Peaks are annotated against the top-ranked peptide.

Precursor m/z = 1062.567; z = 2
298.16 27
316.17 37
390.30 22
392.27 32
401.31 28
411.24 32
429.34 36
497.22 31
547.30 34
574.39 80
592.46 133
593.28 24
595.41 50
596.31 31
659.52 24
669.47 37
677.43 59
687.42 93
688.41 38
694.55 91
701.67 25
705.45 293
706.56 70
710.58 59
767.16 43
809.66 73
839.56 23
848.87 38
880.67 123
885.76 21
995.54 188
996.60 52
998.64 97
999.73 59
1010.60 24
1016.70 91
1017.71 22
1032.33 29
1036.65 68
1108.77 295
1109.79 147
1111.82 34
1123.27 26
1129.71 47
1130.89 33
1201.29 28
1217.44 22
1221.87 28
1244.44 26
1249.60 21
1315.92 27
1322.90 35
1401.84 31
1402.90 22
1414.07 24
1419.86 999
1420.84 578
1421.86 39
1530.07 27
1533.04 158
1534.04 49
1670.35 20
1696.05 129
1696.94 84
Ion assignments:
* 298.16 = b(3)-H2O
* 316.17 = b(3)
* 401.31 = a(4)
* 411.24 = b(4)-H2O
* 429.34 = b(4)
* 574.39 = b(5)-H2O
* 592.46 = b(5)
* 593.28 = b(5) isotope
* 595.41 = y(5)
* 687.42 = b(6)-H2O
* 694.55 = y(6)
* 705.45 = b(6)
* 706.56 = b(6) isotope
* 710.58 = y(13)²⁺
* 767.16 = y(14)²⁺
* 809.66 = y(7)
* 880.67 = y(8)
* 885.76 = b(8)-H2O
* 995.54 = y(9)
* 996.60 = y(9) isotope
* 998.64 = b(9)-H2O
* 1016.70 = b(9)
* 1017.71 = b(9) isotope
* 1108.77 = y(10)
* 1109.79 = y(10) isotope
* 1111.82 = b(10)-H2O
* 1129.71 = b(10)
* 1130.89 = b(10) isotope
* 1221.87 = y(11)
* 1315.92 = b(12)
* 1322.90 = y(12)
* 1401.84 = y(13)-H2O
* 1419.86 = y(13)
* 1420.84 = y(13) isotope
* 1530.07 = b(14)
* 1533.04 = y(14)
* 1534.04 = y(14) isotope
* 1696.05 = y(15)
* 1696.94 = y(15) isotope
Ranking:
- N(deam)SLIYLPTLLDADVGTYVR (confidence 95%)
Formula: C97H154N22O31
Calculated monoisotopic mass: 2123.1150 Da
Share of listed intensity explained: 85%
Cleavages seen: 12 of 18
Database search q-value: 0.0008
Observed mass: 2123.119 Da
Order taken from the database: N1-L3, G15-R19

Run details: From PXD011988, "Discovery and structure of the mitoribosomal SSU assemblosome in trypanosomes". The origin of the sample is Trypanosoma brucei brucei TREU927. Experimental condition: strain: TREU927; material: affinity-purified mitoribosomal small subunit assembly intermediate. The protease here was trypsin. The mass spectrometer was LTQ Orbitrap Elite. MS2 resolution: low (0.5 m/z tolerance).